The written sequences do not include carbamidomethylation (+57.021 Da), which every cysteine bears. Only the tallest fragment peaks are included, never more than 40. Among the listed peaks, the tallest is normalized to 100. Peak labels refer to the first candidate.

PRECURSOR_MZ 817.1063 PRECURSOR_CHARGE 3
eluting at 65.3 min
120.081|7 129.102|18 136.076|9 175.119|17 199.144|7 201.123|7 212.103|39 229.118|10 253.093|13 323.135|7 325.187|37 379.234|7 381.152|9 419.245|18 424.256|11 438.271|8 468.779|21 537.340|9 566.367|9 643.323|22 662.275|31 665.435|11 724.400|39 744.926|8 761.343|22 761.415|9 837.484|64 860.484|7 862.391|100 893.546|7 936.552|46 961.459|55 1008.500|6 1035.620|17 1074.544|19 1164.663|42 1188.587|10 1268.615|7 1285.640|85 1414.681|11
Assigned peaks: 175.119 (y1), 662.275 (y5), 761.343 (y6), 862.391 (y7), 961.459 (y8), 1074.544 (y9), 1188.587 (y10), 1285.640 (y11), 643.323 (y11 2+), 1414.681 (y12), 724.400 (b8), 837.484 (b9), 419.245 (b9 2+), 936.552 (b10), 468.779 (b10 2+), 1035.620 (b11), 1164.663 (b12), 744.926 (b15 2+), 1268.615 (y11-NH3), 199.144 (int VV), 201.123 (int VT), 212.103 (int PN), 229.118 (int VE), 325.187 (int PNL), 424.256 (int PNLV), 438.271 (int PGGII), 537.340 (int PGGIIV)
Proposed peptides: {"N(deam)GVKPGGIIVVEPNLVTVNEEDR": 0.75}

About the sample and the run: The study covers Sulfurospirillum multivorans and Sulfurospirillum cavolei NBRC 109482. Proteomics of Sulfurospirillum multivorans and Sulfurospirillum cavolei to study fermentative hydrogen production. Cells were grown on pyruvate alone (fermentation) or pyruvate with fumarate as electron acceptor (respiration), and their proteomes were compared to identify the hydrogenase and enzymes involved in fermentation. The sample: material: cells; extract: crude extract, short SDS gel cleanup. Proteins were cut into peptides with trypsin. Acquisition: HCD on Orbitrap Fusion.